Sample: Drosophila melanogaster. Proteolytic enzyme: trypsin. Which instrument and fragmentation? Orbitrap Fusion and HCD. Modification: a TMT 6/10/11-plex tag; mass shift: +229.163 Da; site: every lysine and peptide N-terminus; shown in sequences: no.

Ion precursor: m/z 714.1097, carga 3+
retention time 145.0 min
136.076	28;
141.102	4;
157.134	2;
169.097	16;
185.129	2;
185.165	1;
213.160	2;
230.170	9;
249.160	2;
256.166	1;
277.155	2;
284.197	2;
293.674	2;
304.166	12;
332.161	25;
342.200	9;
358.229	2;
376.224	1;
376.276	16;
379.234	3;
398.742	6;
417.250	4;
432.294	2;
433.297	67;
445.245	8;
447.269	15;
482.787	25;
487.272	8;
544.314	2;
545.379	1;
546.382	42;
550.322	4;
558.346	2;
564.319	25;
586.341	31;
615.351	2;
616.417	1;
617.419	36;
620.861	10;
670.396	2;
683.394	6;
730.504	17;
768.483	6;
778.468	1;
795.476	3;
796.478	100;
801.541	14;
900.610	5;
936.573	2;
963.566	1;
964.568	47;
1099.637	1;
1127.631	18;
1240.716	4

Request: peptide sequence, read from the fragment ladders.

The precursor's neutral mass is 2139.307 Da, given m/z 714.1097 and charge 3+.

y ladder from the C-terminus, baseline water + proton = 19.018:
y1 376.276: +357.258 = K(+229.16)
y2 433.297: +57.021 = G
y3 546.382: +113.085 = L/I
y4 617.419: +71.037 = A
y5 730.504: +113.085 = L/I
y6 801.541: +71.037 = A
y7 900.610: +99.069 = V
Interval from the last y ion to the full peptide (MH+): 1239.70 = residues left unassigned

b series, read from the N-terminus, starting from a proton (1.007):
b1 358.229: +357.222 = Q with the terminal +229.16
b2 487.272: +129.043 = E
b3 586.341: +99.069 = V
b4 683.394: +97.053 = P
b5 796.478: +113.084 = L/I
b7 964.568: +168.090 = a gap, perhaps A + P
b8 1127.631: +163.063 = Y
b9 1240.716: +113.085 = L/I

So far the sequence reads QEVPL[gap 168.090]YLVALALGK, with masses in place of the unread parts. Each L may be isoleucine.

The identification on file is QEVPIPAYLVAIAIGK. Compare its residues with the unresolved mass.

168.090: PA, 168.090 by calculation
Its calculated mass is 2139.307 Da, and the precursor gives 2139.307.

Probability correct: 99%
Assignments: b5 796.478, y2 433.297, b7 964.568, y3 546.382, y4 617.419, b3 586.341, immonium Y 136.076, internal-PAY 332.161, b8 1127.631, y5 730.504, internal-PA 169.097, y1 376.276, y6 801.541, whole tag 230.170, internal-IPAY 445.245, b2 487.272, a5 768.483, b4 683.394, y7 900.610, b9 1240.716, internal-PA-CO 141.102, internal-PIPA 379.234, internal-YL 277.155, internal-PAYLV 544.314, internal-LVA 284.197, internal-LV 213.160, internal-AI 185.129, internal-YL-CO 249.160, b1 358.229, a3 558.346, a7 936.573, internal-AI-CO 157.134, internal-PAYLVA 615.351, internal-AIA 256.166, a8 1099.637, internal-LV-CO 185.165, b5-H2O 778.468, internal-YLV 376.224